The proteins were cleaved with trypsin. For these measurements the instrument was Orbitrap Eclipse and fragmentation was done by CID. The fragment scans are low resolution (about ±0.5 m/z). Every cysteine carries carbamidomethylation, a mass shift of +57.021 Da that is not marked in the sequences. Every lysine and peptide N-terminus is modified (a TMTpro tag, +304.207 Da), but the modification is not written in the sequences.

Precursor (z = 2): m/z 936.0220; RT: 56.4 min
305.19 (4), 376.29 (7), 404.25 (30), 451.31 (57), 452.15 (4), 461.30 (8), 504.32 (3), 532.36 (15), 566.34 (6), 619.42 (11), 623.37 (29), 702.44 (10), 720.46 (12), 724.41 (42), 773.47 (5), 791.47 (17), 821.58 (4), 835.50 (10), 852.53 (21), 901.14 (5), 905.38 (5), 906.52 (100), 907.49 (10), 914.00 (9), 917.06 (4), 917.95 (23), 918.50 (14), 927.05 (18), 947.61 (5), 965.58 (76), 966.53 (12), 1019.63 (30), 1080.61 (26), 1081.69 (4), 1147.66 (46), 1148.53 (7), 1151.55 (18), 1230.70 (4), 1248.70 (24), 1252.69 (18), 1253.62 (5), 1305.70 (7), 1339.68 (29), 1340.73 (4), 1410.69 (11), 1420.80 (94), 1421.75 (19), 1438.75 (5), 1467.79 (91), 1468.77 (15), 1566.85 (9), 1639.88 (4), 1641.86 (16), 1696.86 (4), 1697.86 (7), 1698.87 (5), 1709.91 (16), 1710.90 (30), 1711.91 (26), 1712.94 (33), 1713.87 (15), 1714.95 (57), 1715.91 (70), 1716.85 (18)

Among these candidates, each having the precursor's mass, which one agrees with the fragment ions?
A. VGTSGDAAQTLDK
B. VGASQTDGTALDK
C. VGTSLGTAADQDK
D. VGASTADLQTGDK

Answer: D
Tally of matched b and y ions: 9 for A, 12 for B, 8 for C and 24 for D.

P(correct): 99%
Peak identities:
a1+ 376.29
b1+ 404.25
y1+ 451.31
y1+ isotope 452.15
b2+ 461.30
a3+ 504.32
b3+ 532.36
y2+ 566.34
b4+ 619.42
y3+ 623.37
b5-H2O+ 702.44
b5+ 720.46
y4+ 724.41
b6-H2O+ 773.47
b6+ 791.47
y5-NH3+ 835.50
y5+ 852.53
b7+ 906.52
b7+ isotope 907.49
precursor-H2O++ 927.05
y6-H2O+ 947.61
y6+ 965.58
y6+ isotope 966.53
b8+ 1019.63
y7+ 1080.61
y7+ isotope 1081.69
b9+ 1147.66
b9+ isotope 1148.53
y8+ 1151.55
b10-H2O+ 1230.70
b10+ 1248.70
y9+ 1252.69
y9+ isotope 1253.62
b11+ 1305.70
y10+ 1339.68
y10+ isotope 1340.73
y11+ 1410.69
b12+ 1420.80
b12+ isotope 1421.75
y12+ 1467.79
y12+ isotope 1468.77